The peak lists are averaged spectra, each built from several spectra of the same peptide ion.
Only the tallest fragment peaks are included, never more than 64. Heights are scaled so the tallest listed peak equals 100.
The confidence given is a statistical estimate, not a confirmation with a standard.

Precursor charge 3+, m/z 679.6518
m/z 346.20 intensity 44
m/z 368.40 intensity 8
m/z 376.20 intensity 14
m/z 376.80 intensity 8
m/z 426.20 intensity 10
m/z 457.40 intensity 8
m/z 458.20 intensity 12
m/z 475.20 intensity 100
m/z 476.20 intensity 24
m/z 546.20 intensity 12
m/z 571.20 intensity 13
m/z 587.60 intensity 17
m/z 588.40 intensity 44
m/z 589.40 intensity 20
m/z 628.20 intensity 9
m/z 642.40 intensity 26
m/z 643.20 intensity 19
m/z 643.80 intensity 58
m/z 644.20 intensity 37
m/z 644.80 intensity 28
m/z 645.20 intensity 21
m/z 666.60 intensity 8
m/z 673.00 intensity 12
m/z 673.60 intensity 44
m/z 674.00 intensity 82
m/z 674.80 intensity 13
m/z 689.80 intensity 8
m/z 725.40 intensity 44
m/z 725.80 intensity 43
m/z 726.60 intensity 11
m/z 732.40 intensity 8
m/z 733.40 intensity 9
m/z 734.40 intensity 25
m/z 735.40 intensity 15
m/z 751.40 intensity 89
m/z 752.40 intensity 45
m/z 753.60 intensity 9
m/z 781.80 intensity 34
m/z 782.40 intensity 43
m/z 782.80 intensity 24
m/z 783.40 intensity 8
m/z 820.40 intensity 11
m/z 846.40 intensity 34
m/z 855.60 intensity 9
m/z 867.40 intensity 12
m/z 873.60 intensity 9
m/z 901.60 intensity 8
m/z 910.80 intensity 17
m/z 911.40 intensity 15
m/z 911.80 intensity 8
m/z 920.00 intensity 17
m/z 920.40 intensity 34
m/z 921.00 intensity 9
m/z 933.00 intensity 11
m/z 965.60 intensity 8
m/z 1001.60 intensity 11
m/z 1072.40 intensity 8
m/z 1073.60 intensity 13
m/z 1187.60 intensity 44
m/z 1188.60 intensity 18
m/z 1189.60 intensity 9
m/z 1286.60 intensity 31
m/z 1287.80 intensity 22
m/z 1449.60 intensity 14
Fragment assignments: [(346.20, "y3 +NGR"), (475.20, "y4 +E"), (588.40, "y5 +L"), (751.40, "y6 +Y"), (376.20, "y6++"), (965.60, "y8 +DV"), (920.40, "y16++"), (642.40, "b6"), (1001.60, "b9 +TEE"), (1072.40, "b10 +A"), (1187.60, "b11 +D"), (1286.60, "b12 +V"), (643.80, "b12++"), (1449.60, "b13 +Y"), (725.80, "b13++"), (781.80, "b14++ +L"), (846.40, "b15++ +E"), (458.20, "y4-NH3"), (733.40, "y6-H2O"), (734.40, "y6-NH3"), (674.00, "p-H2O+++"), (476.20, "y4 iso1"), (589.40, "y5 iso1"), (735.40, "y6-NH3 iso1"), (752.40, "y6 iso1"), (1188.60, "b11 iso1")]
Plausible peptides:
1) VVNDDVTEEADVYLENGR - 0.99
PTMs: none; Elemental formula: C85H133N23O35; Matched intensity: 60%; Bond coverage: 9 of 17

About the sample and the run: Origin (species): Danio rerio. The data were collected using CID fragmentation. Fragment tolerance: 0.5 m/z.